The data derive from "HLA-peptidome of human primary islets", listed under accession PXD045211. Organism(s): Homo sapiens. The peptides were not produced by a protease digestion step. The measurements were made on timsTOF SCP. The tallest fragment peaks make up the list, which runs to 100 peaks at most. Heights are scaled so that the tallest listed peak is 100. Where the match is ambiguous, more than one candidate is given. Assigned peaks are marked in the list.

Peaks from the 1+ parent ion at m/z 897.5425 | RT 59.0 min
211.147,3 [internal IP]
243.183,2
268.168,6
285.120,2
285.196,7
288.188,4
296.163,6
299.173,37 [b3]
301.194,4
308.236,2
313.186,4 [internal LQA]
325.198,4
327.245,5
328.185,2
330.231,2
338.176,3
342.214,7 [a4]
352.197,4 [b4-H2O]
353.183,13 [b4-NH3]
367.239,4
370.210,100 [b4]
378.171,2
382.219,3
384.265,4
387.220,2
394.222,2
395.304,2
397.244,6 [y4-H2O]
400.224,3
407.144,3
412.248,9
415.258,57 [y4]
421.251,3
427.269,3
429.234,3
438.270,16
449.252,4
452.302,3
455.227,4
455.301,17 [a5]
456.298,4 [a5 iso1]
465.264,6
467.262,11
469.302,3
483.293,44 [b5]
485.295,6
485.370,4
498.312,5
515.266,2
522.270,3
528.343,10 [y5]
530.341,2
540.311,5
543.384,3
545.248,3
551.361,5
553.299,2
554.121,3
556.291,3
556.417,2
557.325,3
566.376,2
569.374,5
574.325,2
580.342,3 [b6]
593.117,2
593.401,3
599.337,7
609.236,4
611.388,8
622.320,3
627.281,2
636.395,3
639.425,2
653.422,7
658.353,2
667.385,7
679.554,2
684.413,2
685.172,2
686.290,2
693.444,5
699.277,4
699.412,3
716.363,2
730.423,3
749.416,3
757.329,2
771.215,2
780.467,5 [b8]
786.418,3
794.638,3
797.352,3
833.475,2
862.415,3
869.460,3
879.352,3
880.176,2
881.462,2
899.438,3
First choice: GLQAIPLSV, near certain, 99%
Molecular formula: C41H72N10O12
Theoretical neutral mass: 896.5331 Da
Explained intensity: 50%
Backbone bonds with an ion: 5 of 8
Protein's organism: Homo sapiens
Neutral mass: 896.535 Da